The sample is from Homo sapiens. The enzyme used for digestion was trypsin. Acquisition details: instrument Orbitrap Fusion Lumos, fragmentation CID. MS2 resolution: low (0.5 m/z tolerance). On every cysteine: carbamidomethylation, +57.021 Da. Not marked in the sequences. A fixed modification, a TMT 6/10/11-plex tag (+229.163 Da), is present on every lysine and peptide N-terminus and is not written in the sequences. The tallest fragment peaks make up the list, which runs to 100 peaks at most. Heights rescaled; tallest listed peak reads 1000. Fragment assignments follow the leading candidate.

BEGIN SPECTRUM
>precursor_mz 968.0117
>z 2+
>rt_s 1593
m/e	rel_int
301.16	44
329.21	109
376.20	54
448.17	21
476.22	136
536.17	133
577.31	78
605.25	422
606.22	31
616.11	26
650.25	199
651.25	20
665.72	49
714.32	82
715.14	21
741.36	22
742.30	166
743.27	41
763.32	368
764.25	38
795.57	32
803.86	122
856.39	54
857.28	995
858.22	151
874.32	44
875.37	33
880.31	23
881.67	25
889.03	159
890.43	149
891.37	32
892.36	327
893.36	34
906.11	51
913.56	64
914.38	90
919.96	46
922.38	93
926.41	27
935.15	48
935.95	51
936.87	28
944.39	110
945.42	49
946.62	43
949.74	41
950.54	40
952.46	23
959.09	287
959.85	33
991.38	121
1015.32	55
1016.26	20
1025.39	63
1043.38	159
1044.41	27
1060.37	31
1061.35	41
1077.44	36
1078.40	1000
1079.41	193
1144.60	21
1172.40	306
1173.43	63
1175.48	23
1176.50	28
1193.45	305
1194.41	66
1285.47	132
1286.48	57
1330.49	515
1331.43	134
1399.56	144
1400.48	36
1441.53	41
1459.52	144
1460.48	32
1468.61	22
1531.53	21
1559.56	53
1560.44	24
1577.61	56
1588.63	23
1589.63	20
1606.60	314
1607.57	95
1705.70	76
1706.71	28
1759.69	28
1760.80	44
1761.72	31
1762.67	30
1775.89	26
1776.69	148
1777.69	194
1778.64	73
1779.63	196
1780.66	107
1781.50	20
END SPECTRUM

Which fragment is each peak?
376.20,y1 +K
536.17,y2 +C
650.25,y3 +N
763.32,y4 +L
892.36,y5 +E
991.38,y6 +V
1078.40,y7 +S
1193.45,y8 +D
1330.49,y9 +H
665.72,y9(2+)
1459.52,y10 +E
1606.60,y11 +F
803.86,y11(2+)
329.21,b1 +V
476.22,b2 +F
605.25,b3 +E
742.30,b4 +H
857.28,b5 +D
944.39,b6 +S
1043.38,b7 +V
1172.40,b8 +E
1285.47,b9 +L
1399.56,b10 +N
1559.56,b11 +C
874.32,y5-H2O
1060.37,y7-H2O
1061.35,y7-NH3
1175.48,y8-H2O
1176.50,y8-NH3
1441.53,y10-H2O
1588.63,y11-H2O
926.41,b6-H2O
1025.39,b7-H2O
301.16,a1
448.17,a2
577.31,a3
714.32,a4
959.09,precursor-H2O(2+)
606.22,b3 iso1
651.25,y3 iso1
743.27,b4 iso1
764.25,y4 iso1
858.22,b5 iso1
893.36,y5 iso1
945.42,b6 iso1
1044.41,b7 iso1
1079.41,y7 iso1
1173.43,b8 iso1
1194.41,y8 iso1
1286.48,b9 iso1
1331.43,y9 iso1
1400.48,b10 iso1
1460.48,y10 iso1
1560.44,b11 iso1
1607.57,y11 iso1

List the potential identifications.
VFEHDSVELNCK [almost certain, 99%]

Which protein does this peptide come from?
S-formylglutathione hydrolase (ESD, P10768), residues 18 to 29.

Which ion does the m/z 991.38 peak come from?
The ion y6 gives the peak at m/z 991.38; it corresponds to the last 6 residues (VELNCK), charge 1+.

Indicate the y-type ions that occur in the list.
y1, y2, y3, y4, y5, y6, y7, y8, y9, y10 and y11.

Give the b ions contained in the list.
b1, b2, b3, b4, b5, b6, b7, b8, b9, b10 and b11.